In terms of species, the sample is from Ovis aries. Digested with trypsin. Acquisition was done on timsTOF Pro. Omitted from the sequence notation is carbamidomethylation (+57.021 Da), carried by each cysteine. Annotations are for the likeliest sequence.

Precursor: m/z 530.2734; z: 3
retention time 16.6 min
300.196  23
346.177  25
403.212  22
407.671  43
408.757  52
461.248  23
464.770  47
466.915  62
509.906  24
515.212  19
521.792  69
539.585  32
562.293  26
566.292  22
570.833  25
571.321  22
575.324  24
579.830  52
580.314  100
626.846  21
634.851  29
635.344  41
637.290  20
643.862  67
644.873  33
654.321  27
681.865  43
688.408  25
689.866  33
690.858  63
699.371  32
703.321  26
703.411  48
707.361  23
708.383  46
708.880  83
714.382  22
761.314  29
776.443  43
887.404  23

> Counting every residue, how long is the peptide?
13 residues.

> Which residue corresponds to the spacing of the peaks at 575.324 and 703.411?
The two peaks differ by 128.087; this matches lysine (K), residue mass 128.095.

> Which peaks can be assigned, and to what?
y5	575.324
y6 +K	703.411
y7++ +L	408.757
y10++ +VNE	579.830
y11++ +Q	643.862
y12++ +E	708.383
y8-NH3++	464.770
y9-NH3++	521.792
y10-H2O++	570.833
y10-NH3++	571.321
y11-H2O++	634.851
y11-NH3++	635.344
y12-H2O++	699.371

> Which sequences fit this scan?
[Acetyl]-MEQVNELKEKGNK
Match confidence: 99%
Next best: -

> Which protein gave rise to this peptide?
Stress induced phosphoprotein 1 (STIP1, A0AC11ELJ4), residues 57 to 69 (shared; other genes: 2).